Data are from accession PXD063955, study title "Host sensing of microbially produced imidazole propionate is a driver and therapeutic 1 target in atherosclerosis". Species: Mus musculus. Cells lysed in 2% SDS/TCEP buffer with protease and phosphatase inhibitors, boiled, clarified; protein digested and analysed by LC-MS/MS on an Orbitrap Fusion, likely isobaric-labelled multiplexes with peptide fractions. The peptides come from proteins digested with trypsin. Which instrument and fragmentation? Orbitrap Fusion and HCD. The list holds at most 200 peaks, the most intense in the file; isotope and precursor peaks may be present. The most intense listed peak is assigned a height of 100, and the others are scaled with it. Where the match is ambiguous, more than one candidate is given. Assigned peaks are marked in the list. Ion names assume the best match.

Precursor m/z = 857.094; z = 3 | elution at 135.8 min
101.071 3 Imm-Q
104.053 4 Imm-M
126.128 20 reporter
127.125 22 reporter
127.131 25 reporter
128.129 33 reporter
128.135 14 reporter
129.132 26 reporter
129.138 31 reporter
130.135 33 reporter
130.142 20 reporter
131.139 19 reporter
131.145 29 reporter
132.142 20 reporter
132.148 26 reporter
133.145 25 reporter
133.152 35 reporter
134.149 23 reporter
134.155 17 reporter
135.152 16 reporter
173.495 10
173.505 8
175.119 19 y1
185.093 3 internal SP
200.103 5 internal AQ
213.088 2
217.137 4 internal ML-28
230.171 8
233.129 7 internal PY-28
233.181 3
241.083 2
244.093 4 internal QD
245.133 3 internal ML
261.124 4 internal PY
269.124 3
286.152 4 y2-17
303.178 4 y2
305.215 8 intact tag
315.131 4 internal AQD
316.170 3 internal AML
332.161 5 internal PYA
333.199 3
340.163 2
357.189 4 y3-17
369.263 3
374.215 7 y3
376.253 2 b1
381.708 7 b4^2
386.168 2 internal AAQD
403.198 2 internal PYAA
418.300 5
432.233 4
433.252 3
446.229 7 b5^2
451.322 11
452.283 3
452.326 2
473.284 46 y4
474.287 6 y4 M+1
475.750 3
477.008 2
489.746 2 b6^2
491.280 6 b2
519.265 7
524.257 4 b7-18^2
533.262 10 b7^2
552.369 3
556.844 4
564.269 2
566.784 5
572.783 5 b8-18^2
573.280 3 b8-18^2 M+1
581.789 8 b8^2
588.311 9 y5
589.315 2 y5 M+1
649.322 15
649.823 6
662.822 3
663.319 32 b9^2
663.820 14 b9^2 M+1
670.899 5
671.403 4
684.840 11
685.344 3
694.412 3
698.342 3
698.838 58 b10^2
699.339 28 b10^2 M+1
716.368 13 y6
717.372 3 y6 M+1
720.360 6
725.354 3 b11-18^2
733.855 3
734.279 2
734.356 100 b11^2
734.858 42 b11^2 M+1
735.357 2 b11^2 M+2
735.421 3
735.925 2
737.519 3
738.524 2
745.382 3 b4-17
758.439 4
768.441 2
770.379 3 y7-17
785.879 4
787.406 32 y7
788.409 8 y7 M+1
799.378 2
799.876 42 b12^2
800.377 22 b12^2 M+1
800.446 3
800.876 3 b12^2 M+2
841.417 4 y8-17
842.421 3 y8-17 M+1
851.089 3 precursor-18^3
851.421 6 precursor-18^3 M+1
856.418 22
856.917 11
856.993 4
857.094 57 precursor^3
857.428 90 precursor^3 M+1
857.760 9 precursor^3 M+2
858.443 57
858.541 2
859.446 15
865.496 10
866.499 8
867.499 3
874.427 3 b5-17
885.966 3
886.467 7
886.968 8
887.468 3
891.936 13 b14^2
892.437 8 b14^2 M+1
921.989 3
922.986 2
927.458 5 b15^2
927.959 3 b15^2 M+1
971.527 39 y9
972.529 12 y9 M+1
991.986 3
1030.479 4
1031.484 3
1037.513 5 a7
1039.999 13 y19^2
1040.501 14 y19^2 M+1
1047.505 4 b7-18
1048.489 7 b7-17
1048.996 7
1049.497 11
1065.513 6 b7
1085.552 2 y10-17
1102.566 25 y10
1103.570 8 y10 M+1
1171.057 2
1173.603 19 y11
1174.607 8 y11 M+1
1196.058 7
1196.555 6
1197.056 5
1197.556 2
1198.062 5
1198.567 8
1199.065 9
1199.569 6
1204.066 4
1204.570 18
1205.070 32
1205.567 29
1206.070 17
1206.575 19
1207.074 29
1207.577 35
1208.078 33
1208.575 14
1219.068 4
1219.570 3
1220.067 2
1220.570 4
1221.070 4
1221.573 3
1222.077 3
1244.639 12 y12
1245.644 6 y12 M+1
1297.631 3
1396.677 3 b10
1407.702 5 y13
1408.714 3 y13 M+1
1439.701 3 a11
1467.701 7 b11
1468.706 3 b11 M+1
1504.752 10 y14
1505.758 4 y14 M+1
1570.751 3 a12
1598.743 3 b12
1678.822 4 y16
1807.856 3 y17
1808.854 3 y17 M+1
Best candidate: (+304.21)-ADRDESSPYAAMLAAQDVAQR (secure, 99%)
PTMs: a TMTpro tag on the N-terminus | Molecular formula: C101[13C]7H174N30[15N]2O38S | Monoisotopic mass: 2568.2563 Da | Explained intensity: 69% | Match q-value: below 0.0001 | Taxon: Mus musculus | Precursor neutral mass: 2568.260 Da | Residues whose order the peaks leave open: R3-D4, L13-A14